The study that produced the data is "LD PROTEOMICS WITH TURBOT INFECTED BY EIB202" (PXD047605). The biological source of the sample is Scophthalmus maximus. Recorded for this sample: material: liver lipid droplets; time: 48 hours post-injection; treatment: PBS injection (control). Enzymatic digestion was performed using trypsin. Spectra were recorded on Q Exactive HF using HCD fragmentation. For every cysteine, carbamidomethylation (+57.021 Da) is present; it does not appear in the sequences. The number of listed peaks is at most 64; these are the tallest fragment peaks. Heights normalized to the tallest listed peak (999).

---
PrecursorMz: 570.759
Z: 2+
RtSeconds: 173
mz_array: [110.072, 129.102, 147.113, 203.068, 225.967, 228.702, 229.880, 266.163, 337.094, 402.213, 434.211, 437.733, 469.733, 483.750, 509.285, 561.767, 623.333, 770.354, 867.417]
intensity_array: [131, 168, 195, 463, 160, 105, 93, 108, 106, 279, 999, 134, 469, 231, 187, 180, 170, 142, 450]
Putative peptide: SDAPM(+15.99)NPQHK
Confidence in the match: 99%
Formula: C46H73N15O17S | Share of listed intensity explained: 82% | Backbone bonds with an ion: 6 of 9 | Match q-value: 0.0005 | Source protein: Endothelin-converting enzyme 1 (ECE1, A0A8D2ZJF1) | Location: 738-747 | Precursor neutral mass: 1139.503 Da | Stretches of unproven order: S1-D2, P7-H9
Peaks accounted for: 110.07 is imm(H), 129.10 is y(1)-H2O, 147.11 is y(1), 203.07 is b(2), 266.16 is y(2)-H2O, 402.21 is y(7)-CH4SO²⁺, 434.21 is y(7)²⁺, 437.73 is y(8)-CH4SO²⁺, 469.73 is y(8)²⁺, 509.29 is y(4), 623.33 is y(5), 770.35 is y(6), 867.42 is y(7)